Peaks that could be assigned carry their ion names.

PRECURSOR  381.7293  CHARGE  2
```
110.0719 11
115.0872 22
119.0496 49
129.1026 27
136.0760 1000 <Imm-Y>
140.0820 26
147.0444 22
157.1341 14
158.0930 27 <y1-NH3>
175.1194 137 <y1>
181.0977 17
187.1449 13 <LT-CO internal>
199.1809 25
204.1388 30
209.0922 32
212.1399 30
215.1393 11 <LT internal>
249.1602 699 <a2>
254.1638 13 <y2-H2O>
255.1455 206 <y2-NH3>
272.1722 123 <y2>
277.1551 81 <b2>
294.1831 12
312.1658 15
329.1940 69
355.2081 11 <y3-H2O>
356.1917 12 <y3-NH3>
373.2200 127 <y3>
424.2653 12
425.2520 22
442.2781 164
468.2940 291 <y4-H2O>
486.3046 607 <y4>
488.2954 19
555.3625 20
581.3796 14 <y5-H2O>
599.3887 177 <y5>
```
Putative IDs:
1. YLLTPR (confidence 0.99)
Modifications: none; Intensity explained: 85%; Cleavages seen: 5 of 5; Organism: Homo sapiens; Neutral mass: 761.444 Da; Order not fixed by the main ion series: none

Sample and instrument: Sample source (organism): Homo sapiens. Protease: trypsin. Note that fragmentation was by HCD.